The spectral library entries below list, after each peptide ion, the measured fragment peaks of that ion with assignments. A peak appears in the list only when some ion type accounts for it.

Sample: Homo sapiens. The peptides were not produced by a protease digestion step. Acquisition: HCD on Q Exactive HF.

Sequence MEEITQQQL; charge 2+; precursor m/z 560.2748
84.045 52 imm. E-H2O
86.097 100 imm. L/I
101.071 52 imm. Q
102.056 17 imm. E
104.053 14 imm. M
132.102 35 y1
233.096 15 a2
242.150 24 y2-H2O
243.134 34 y2-NH3
260.161 11 y2
261.091 25 b2
358.172 5 TQQ internal
370.209 6 y3-H2O
371.193 7 y3-NH3
390.133 33 b3
475.223 5 a4
503.217 8 b4
586.254 6 b5-H2O
Estimated probability: 0.99

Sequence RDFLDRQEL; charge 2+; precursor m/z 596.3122
84.045 41 imm. E-H2O
86.097 100 imm. L/I
88.040 5 imm. D
101.071 21 imm. Q
102.056 23 imm. E
112.087 12 imm. R-NH3
120.081 38 imm. F
132.102 19 y1
243.134 18 y2-H2O
255.109 9 b2-NH3
272.136 26 b2
402.212 15 b6²⁺
419.206 7 b3
466.241 7 b7²⁺
522.252 9 b8-NH3²⁺
530.763 21 b8²⁺
532.290 14 b4
545.305 32 y4
587.304 5 parent-H2O²⁺
587.798 63 parent-NH3²⁺
630.292 6 b5-NH3
647.316 46 b5
786.390 8 b6-NH3
914.453 10 b7-NH3
920.484 18 y7
1035.511 7 y8
Estimated probability: 0.99

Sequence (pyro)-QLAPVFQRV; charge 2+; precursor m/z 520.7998
72.082 49 imm. V
86.097 100 imm. L/I
120.081 18 imm. F
197.129 29 a2
274.187 8 y2
373.222 52 y6²⁺
402.246 11 y3
549.314 78 y4
648.383 27 y5
745.440 34 y6
Estimated probability: 0.90
Alternative assignments: PTPPVFQVR (0.10)